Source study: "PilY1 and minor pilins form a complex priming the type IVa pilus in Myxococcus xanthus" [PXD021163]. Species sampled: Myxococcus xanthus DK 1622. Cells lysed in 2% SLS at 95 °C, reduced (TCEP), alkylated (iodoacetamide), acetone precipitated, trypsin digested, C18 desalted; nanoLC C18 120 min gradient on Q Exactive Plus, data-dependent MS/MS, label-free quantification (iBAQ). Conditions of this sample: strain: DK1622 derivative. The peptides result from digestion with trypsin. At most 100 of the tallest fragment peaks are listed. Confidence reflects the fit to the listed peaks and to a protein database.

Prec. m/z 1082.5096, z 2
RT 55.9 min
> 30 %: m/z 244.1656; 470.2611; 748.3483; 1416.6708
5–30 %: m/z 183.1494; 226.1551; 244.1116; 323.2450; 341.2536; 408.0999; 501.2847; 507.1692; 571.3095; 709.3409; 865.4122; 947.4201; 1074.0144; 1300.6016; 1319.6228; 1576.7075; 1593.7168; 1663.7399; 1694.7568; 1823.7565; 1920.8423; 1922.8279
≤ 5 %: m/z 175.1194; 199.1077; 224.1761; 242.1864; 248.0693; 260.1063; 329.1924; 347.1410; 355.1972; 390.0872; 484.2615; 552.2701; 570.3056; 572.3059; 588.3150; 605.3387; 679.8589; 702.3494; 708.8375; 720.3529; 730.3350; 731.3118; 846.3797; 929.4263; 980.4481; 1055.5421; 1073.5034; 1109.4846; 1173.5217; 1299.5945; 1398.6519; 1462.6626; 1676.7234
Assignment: KLVC[+57.0215]SC[+57.0215]PPIEDYMTPEPK (firm, 99%)
Modified residues: carbamidomethylation on C4 and carbamidomethylation on C6 | Calculated mass: 2163.0050 Da | Mass error: -0.2 ppm | Bond coverage: 13 of 17 | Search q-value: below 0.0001 | From protein: Glycine dehydrogenase (decarboxylating) (gcvP, Q1D7X2) | Position in protein: 950-967 | Protein's organism: Myxococcus xanthus | Neutral mass: 2163.005 Da
Matched peaks:
199.11  internal TP
224.18  b2-H2O
226.16  y2-H2O
242.19  b2
244.17  y2
248.07  internal C[+57.0215]S
260.11  internal VC[+57.0215]
323.25  b3-H2O
341.25  b3
347.14  internal VC[+57.0215]S
355.20  y3-H2O
390.09  internal C[+57.0215]SC[+57.0215]-H2O
408.10  internal C[+57.0215]SC[+57.0215]
470.26  y4
484.26  b4-NH3
501.28  b4
507.17  internal VC[+57.0215]SC[+57.0215]
552.27  internal PPIED
570.31  b5-H2O
571.31  y5
588.32  b5
702.35  y6
708.84  y12^2
720.35  a6
730.34  b6-H2O
731.31  b6-NH3
748.35  b6
865.41  y7
980.45  y8
1055.54  b9
1073.50  precursor-H2O^2
1074.01  precursor-NH3^2
1109.48  y9
1299.59  b11
1300.60  b11 isotope
1319.62  y11
1398.65  y12-H2O
1416.67  y12
1462.66  b12
1576.71  y13
1593.72  b13
1663.74  y14
1676.72  b14-H2O
1694.76  b14
1823.76  y15
1920.84  b16
1922.83  y16